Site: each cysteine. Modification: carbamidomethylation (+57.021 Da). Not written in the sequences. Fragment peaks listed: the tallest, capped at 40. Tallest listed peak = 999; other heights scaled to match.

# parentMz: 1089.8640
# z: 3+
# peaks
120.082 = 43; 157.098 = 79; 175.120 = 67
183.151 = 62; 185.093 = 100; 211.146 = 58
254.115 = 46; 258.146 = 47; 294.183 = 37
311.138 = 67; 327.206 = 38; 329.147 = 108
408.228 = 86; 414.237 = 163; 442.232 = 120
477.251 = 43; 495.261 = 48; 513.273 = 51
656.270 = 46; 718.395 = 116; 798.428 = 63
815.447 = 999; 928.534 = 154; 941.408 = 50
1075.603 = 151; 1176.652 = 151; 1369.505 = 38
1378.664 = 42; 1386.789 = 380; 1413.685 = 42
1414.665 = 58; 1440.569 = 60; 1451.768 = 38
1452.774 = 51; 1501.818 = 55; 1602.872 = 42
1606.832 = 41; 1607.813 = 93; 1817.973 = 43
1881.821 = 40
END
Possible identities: {"SPSGIANSSYFDSHSQTDPLTFLPPGFLER": "probable, 90%"}
Modified residues: none
Formula: C147H215N37O48
Monoisotopic mass: 3266.5520 Da
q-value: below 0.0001
Marked peaks: [(815.447, "y7"), (1386.789, "y12"), (414.237, "a5"), (928.534, "y8"), (1176.652, "y10"), (1075.603, "y9"), (442.232, "b5"), (718.395, "y6"), (329.147, "b4"), (185.093, "b2"), (408.228, "y7²⁺"), (157.098, "a2"), (311.138, "b4-H2O"), (175.120, "y1"), (798.428, "y7-NH3"), (183.151, "int. PL-CO"), (211.146, "int. PL"), (1501.818, "y13"), (513.273, "b6"), (941.408, "b18²⁺"), (495.261, "b6-H2O"), (258.146, "int. SGI"), (254.115, "b3-H2O"), (1817.973, "y16"), (120.082, "immonium F"), (1413.685, "y25²⁺"), (1602.872, "y14"), (1881.821, "b18")]

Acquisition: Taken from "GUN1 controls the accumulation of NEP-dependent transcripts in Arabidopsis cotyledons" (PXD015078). Sample: Arabidopsis thaliana. Experimental condition: strain: Col-0; genotype: wild type; material: seedlings (cotyledons); treatment: lincomycin; time: 6 days after sowing; extract: soluble protein fraction. The digestion used trypsin. The experiment used Q Exactive as its mass spectrometer.